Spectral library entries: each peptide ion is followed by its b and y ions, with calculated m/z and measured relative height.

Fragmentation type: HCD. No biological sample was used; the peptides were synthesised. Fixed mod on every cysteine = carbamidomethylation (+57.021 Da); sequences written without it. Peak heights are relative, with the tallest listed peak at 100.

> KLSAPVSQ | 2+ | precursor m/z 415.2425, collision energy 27
<peaks>
147.076 (66.0) y1
234.108 (100.0) y2
242.186 (3.0) b2
249.158 (3.0) b5²⁺
329.218 (5.0) b3
342.208 (3.0) b7²⁺
400.255 (27.0) b4
430.230 (17.0) y4
497.308 (10.0) b5
501.267 (3.0) y5
596.377 (62.0) b6
683.409 (26.0) b7
</peaks>

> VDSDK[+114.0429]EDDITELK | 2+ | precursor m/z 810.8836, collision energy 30
<peaks>
147.113 (36.0) y1
215.103 (31.0) b2
260.197 (55.0) y2
302.135 (7.0) b3
389.239 (18.0) y3
417.162 (10.0) b4
490.287 (48.0) y4
602.806 (38.0) y9²⁺
659.299 (15.0) b5
660.320 (26.0) y10²⁺
681.289 (3.0) b11²⁺
703.836 (58.0) y11²⁺
718.398 (23.0) y6
761.349 (30.0) y12²⁺
788.342 (7.0) b6
833.425 (62.0) y7
903.369 (5.0) b7
962.468 (100.0) y8
1018.396 (11.0) b8
1131.480 (8.0) b9
1204.606 (23.0) y9
1232.528 (5.0) b10
1319.633 (10.0) y10
1361.570 (6.0) b11
1406.665 (11.0) y11
1521.692 (5.0) y12
</peaks>

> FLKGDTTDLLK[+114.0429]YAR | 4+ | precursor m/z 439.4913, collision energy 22
<peaks>
175.119 (8.0) y1
205.113 (4.0) y3²⁺
246.156 (23.0) y2
261.160 (10.0) b2
281.155 (6.0) b5²⁺
326.182 (37.0) y4²⁺
331.679 (4.0) b6²⁺
365.205 (4.0) y8³⁺
382.203 (5.0) b7²⁺
382.724 (43.0) y5²⁺
409.219 (100.0) y3
439.266 (38.0) y6²⁺
449.582 (11.0) b11³⁺
496.258 (16.0) b9²⁺
496.780 (34.0) y7²⁺
498.935 (21.0) y12³⁺
536.630 (25.0) y13³⁺
547.304 (11.0) y8²⁺
552.800 (6.0) b10²⁺
561.303 (8.0) b5
597.828 (4.0) y9²⁺
651.357 (56.0) y4
662.351 (17.0) b6
673.869 (4.0) b11²⁺
683.852 (5.0) y11²⁺
763.398 (6.0) b7
764.441 (16.0) y5
878.425 (43.0) b8
991.509 (18.0) b9
1104.594 (4.0) b10
</peaks>

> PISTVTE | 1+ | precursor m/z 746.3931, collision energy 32
<peaks>
211.144 (76.8) b2
249.108 (69.6) y2
298.176 (100.0) b3
348.177 (8.9) y3
399.224 (89.3) b4
498.292 (35.7) b5
536.256 (8.9) y5
599.340 (14.3) b6
</peaks>

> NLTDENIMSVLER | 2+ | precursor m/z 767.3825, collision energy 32
<peaks>
175.119 (29.0) y1
228.134 (56.0) b2
304.162 (13.0) y2
329.182 (14.0) b3
417.246 (27.0) y3
444.209 (6.0) b4
516.314 (14.0) y4
573.251 (10.0) b5
603.346 (52.0) y5
687.294 (5.0) b6
734.387 (100.0) y6
800.378 (8.0) b7
847.471 (33.0) y7
961.514 (50.0) y8
1090.556 (34.0) y9
1205.583 (59.0) y10
1306.631 (99.0) y11
</peaks>

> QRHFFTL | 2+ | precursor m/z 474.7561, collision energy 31
<peaks>
132.102 (18.0) y1
233.150 (58.0) y2
285.151 (53.0) b4²⁺
358.685 (34.0) b5²⁺
380.218 (3.0) y3
409.209 (20.0) b6²⁺
422.226 (100.0) b3
569.294 (92.0) b4
664.345 (3.0) y5
716.363 (52.0) b5
817.410 (8.0) b6
820.446 (2.0) y6
</peaks>

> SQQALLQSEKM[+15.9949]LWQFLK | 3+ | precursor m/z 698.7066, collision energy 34
<peaks>
147.113 (29.0) y1
216.098 (100.0) b2
260.197 (28.0) y2
268.166 (2.0) y4²⁺
344.156 (22.0) b3
407.265 (28.0) y3
415.194 (12.0) b4
528.278 (3.0) b5
535.324 (17.0) y4
555.312 (5.0) y8²⁺
641.362 (2.0) b6
663.350 (8.0) y10²⁺
721.403 (19.0) y5
727.379 (11.0) y11²⁺
783.921 (16.0) y12²⁺
834.487 (12.0) y6
840.463 (14.0) y13²⁺
856.452 (2.0) b8
875.982 (19.0) y14²⁺
940.011 (15.0) y15²⁺
981.523 (9.0) y7
1109.618 (5.0) y8
1238.660 (3.0) y9
1325.692 (13.0) y10
1373.709 (4.0) b12
1453.751 (3.0) y11
1566.835 (4.0) y12
</peaks>

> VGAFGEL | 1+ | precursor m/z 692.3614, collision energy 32
<peaks>
132.102 (5.0) y1
157.097 (27.0) b2
228.134 (100.0) b3
261.145 (9.0) y2
318.166 (15.0) y3
375.203 (6.0) b4
432.224 (9.0) b5
465.234 (21.0) y4
536.271 (4.0) y5
561.267 (14.0) b6
593.293 (3.0) y6
</peaks>